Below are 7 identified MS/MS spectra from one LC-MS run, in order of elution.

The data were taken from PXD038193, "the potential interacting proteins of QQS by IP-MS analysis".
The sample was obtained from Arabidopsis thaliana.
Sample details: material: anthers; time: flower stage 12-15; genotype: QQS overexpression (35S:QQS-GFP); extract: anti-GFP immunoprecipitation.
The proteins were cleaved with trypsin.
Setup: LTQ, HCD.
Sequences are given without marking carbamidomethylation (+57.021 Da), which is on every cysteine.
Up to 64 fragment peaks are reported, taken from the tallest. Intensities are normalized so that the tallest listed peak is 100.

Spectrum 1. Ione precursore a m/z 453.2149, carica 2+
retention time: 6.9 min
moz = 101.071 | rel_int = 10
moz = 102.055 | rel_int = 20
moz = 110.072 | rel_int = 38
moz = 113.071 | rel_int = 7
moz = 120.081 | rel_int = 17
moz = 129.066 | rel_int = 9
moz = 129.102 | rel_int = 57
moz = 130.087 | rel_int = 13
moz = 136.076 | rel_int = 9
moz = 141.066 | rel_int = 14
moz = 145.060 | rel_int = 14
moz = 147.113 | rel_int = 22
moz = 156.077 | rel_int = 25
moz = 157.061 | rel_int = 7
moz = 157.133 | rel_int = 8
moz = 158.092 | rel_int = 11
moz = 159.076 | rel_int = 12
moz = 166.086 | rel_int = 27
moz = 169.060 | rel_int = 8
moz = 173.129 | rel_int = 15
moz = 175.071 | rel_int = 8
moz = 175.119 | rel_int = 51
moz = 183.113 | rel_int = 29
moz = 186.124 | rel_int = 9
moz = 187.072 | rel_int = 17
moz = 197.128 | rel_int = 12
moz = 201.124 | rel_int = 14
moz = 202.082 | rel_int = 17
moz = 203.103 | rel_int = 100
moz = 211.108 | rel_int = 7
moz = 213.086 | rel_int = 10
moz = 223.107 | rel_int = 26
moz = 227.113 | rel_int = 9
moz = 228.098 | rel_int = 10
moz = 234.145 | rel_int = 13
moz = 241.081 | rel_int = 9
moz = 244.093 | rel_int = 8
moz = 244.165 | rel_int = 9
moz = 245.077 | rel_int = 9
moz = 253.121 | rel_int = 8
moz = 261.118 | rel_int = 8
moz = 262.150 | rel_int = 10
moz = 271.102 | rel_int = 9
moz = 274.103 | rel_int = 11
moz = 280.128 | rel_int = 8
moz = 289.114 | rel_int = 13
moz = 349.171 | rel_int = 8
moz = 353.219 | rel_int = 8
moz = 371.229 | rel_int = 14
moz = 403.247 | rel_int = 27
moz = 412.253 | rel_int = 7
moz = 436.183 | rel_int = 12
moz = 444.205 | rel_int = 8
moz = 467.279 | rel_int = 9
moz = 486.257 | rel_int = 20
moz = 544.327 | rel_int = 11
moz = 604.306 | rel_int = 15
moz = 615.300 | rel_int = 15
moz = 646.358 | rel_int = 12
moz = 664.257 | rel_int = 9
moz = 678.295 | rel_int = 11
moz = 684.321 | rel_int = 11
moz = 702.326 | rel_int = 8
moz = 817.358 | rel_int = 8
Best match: KLEDESNA (prob. 90%)
Fragment assignments: immonium E = 102.06; y2-NH3 = 187.07; y3-NH3 = 274.10; b3-H2O = 353.22; b3 = 371.23; precursor-H2O 2+ = 444.21; b4 = 486.26; b5 = 615.30; b6-H2O = 684.32; b6 = 702.33

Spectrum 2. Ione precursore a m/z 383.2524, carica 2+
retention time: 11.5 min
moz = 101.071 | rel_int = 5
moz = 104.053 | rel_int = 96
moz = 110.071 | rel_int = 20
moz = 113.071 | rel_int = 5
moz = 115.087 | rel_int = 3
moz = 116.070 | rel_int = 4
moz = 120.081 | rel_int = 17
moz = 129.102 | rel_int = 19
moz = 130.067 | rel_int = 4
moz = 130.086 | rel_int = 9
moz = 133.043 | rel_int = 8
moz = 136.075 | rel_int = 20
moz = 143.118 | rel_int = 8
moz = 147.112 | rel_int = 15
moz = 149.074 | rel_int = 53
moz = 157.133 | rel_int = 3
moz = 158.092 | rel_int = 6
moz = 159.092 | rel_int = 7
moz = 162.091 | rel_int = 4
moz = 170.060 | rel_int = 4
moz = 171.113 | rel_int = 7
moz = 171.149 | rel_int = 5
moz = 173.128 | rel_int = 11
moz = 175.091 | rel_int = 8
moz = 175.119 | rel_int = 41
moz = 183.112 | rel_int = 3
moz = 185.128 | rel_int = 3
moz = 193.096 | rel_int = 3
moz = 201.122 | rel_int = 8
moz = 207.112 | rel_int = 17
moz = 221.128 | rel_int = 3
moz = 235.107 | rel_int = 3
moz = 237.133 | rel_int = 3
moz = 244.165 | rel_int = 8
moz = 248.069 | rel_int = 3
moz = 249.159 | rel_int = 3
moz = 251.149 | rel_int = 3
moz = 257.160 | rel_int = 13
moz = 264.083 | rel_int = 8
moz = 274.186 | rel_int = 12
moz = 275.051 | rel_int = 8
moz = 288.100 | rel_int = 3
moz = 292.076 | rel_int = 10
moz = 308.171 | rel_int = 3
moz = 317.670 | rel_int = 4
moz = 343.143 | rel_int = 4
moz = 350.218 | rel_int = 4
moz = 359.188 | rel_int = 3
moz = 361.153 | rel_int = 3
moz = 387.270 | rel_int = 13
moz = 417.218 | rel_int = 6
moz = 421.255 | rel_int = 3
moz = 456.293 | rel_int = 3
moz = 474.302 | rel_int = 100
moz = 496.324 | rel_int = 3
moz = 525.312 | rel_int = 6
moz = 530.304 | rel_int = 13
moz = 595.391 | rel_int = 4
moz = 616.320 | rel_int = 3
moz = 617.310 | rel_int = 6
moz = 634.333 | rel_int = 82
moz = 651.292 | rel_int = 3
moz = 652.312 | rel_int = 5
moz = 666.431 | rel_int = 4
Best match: VAVHIVK (prob. 90%)
Fragment assignments: immonium H = 110.07; y1-H2O = 129.10; y1-NH3 = 130.09; a2 = 143.12; y1 = 147.11; b2 = 171.11; y4 = 496.32; y5 = 595.39; y6 = 666.43

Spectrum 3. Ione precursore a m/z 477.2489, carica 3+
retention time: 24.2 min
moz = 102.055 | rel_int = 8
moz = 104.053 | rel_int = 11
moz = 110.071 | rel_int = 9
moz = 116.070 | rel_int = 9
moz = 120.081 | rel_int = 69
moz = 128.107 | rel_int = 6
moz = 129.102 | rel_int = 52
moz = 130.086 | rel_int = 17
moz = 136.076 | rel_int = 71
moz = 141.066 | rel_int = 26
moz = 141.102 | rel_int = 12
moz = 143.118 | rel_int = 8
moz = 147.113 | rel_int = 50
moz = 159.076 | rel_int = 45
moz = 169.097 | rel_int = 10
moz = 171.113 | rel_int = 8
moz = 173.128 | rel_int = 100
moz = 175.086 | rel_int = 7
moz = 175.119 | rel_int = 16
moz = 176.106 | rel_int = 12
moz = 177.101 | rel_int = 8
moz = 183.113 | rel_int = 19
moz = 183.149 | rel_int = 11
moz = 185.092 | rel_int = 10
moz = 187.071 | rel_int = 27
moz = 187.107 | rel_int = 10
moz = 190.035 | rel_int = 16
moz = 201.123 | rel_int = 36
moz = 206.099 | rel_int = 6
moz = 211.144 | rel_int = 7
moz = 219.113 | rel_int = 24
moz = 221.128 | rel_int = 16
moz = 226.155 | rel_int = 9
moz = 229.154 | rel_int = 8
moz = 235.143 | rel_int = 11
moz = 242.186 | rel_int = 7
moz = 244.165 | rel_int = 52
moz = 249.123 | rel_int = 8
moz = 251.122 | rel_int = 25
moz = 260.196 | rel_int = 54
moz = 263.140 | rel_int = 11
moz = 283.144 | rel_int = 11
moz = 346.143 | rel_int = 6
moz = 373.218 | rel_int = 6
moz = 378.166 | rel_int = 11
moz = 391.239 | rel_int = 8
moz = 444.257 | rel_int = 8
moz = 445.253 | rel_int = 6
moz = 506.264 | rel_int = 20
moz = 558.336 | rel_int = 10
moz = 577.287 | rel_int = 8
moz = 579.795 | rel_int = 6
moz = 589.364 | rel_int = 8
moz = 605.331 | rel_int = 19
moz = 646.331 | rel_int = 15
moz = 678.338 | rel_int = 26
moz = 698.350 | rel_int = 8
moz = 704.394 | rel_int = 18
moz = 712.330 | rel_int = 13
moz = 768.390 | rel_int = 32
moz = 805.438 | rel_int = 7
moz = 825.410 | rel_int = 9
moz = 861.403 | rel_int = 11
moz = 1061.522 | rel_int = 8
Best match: SIAPSIYGHEDIK (prob. 99%)
Fragment assignments: immonium E = 102.06; immonium H = 110.07; y1-H2O = 129.10; y1-NH3 = 130.09; immonium Y = 136.08; y1 = 147.11; a2 = 173.13; b2-H2O = 183.11; b2 = 201.12; y2-H2O = 242.19; a3 = 244.17; y2 = 260.20; y10 2+ = 579.80; y6 = 698.35; y7 = 861.40; y9 = 1061.52

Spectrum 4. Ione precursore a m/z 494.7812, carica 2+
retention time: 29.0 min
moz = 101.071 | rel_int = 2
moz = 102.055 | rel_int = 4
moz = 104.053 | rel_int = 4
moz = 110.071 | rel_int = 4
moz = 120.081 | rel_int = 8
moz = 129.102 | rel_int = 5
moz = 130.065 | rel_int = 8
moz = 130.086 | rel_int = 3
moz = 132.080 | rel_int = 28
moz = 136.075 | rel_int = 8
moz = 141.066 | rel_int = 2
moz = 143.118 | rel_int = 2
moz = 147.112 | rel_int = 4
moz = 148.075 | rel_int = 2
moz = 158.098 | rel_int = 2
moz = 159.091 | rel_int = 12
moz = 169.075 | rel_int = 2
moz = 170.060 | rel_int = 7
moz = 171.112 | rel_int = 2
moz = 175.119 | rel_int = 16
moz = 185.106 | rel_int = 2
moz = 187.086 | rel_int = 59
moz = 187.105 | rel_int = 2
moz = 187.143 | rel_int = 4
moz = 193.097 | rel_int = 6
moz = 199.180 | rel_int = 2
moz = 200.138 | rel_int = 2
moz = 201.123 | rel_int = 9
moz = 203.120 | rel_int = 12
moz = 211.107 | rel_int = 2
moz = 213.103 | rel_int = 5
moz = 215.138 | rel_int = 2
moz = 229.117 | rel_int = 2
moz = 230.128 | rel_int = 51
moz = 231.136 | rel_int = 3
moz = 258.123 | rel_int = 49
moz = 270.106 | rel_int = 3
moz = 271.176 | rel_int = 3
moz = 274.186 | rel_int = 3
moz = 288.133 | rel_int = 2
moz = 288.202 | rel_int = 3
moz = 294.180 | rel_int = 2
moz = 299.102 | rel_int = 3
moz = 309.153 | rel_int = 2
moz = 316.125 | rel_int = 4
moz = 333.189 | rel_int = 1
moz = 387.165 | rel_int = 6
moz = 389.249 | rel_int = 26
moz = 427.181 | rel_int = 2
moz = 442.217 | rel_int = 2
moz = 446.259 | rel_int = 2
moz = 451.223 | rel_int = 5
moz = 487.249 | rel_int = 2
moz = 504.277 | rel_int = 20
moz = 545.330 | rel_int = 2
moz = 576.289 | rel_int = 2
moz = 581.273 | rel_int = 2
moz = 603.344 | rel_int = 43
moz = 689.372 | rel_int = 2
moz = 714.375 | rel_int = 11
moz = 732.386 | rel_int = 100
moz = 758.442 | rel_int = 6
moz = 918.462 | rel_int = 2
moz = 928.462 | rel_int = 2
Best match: MVNVVEGLK (prob. 90%)
Fragment assignments: immonium E = 102.06; immonium M = 104.05; y1-H2O = 129.10; y1-NH3 = 130.09; y1 = 147.11; a2 = 203.12; b2-H2O = 213.10; y4 = 446.26; y5 = 545.33; y7 = 758.44

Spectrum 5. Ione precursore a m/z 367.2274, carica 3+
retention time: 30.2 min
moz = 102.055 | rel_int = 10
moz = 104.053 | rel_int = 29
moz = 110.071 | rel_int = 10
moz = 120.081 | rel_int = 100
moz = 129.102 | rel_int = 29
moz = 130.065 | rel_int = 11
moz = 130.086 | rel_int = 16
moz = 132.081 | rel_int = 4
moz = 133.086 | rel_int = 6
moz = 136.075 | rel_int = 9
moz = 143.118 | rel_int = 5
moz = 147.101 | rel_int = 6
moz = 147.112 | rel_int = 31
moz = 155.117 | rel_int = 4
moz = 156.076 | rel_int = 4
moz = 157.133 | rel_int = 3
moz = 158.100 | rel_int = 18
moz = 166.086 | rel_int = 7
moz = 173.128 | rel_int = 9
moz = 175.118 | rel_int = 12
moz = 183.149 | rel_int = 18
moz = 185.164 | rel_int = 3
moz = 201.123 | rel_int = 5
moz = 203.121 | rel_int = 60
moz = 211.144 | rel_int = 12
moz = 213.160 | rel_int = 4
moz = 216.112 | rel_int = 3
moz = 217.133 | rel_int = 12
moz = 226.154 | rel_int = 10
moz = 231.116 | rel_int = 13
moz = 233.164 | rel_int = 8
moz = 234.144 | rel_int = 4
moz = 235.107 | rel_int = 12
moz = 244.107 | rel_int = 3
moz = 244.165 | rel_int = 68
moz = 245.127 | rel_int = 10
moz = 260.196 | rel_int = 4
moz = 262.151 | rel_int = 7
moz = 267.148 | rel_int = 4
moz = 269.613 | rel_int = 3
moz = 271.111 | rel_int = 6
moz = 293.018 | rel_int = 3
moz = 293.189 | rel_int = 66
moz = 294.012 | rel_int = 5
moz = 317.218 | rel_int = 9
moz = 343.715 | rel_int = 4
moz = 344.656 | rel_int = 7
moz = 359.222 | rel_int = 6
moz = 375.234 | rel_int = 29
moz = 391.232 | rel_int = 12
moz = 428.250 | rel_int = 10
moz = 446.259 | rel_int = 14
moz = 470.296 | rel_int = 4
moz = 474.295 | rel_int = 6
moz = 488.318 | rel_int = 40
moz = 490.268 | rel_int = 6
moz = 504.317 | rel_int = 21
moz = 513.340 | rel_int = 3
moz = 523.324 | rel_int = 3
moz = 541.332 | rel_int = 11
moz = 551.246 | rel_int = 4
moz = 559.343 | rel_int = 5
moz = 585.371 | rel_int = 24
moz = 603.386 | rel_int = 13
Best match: KVLEALEGLK (prob. 90%)
Fragment assignments: immonium E = 102.06; y1-H2O = 129.10; y1-NH3 = 130.09; y1 = 147.11; b2-NH3 = 211.14; y2 = 260.20; y3 = 317.22; y4-H2O = 428.25; y4 = 446.26; b4 = 470.30; a5 = 513.34; b5-H2O = 523.32; b5 = 541.33; y5 = 559.34

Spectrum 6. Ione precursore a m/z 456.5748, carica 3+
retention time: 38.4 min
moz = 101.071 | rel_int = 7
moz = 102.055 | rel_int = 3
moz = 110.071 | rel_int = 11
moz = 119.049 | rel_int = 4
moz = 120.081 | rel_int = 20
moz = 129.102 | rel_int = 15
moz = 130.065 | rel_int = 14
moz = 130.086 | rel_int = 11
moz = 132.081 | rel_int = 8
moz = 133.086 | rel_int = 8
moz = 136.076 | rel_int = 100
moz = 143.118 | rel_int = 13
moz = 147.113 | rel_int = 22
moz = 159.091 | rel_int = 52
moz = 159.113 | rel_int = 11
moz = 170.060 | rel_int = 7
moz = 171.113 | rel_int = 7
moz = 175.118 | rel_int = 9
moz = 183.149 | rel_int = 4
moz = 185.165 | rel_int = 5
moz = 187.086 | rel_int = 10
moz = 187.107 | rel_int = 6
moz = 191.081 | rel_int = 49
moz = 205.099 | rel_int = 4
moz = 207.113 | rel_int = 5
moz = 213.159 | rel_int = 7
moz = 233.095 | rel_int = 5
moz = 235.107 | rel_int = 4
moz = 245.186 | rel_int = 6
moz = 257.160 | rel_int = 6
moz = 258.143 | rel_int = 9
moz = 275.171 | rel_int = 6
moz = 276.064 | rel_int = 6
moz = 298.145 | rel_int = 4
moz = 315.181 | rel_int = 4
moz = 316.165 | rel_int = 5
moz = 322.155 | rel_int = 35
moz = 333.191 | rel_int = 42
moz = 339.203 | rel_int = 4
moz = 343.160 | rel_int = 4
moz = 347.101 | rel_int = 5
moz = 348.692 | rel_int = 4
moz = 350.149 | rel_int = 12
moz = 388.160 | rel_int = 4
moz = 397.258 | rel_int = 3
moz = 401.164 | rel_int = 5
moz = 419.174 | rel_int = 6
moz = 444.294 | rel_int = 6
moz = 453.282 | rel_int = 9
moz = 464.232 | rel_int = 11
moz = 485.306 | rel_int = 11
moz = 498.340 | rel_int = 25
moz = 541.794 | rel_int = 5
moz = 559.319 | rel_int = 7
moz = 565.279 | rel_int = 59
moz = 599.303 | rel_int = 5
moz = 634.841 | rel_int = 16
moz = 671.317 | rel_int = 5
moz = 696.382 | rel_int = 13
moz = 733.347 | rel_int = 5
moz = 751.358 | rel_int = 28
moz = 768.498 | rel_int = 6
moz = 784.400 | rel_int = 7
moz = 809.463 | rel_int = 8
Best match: VADCLLHDVGIR (prob. 90%)
Fragment assignments: immonium H = 110.07; a2 = 143.12; b2 = 171.11; y1 = 175.12; a3 = 258.14; y6 2+ = 348.69; y4 = 444.29; y9 2+ = 541.79; y5 = 559.32; y10 2+ = 599.30; y6 = 696.38; y7 = 809.46

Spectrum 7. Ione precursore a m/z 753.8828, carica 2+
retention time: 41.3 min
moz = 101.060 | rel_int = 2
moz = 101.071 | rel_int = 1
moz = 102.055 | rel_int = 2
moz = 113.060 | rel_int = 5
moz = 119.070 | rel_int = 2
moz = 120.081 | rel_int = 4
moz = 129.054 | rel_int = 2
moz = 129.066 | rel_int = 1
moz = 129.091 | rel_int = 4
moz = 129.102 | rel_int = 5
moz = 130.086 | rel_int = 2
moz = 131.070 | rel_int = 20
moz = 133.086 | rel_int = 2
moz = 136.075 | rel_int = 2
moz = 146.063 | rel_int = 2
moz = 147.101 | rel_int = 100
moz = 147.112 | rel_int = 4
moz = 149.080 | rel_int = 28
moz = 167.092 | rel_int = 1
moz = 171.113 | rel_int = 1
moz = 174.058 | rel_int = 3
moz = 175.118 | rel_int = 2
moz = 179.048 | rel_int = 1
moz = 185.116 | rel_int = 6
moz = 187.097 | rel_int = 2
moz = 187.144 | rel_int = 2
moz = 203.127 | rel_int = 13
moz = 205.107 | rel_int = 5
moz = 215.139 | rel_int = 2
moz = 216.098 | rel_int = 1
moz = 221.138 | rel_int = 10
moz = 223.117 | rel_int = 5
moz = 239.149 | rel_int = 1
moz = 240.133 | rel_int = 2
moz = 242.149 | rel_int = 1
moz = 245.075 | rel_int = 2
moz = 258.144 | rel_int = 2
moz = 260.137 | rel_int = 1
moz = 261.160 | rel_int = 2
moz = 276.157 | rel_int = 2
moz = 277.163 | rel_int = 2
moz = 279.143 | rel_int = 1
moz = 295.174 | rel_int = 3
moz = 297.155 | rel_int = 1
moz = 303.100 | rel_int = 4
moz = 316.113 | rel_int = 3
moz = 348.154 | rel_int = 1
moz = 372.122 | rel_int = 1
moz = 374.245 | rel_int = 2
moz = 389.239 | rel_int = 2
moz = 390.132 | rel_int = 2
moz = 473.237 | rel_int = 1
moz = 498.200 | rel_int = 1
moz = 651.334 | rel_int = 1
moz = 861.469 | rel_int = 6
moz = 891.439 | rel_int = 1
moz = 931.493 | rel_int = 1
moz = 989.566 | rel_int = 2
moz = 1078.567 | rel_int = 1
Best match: (ac)-MESQKPIFDLEK (prob. 90%)
Fragment assignments: immonium Q = 101.07; immonium E = 102.06; immonium F = 120.08; y1-H2O = 129.10; y1-NH3 = 130.09; a1 = 146.06; y1 = 147.11; b1 = 174.06; y2-H2O = 258.14; y2 = 276.16; b2 = 303.10; b3-H2O = 372.12; y3 = 389.24; b3 = 390.13; y5 = 651.33; y7 = 861.47; y8 = 989.57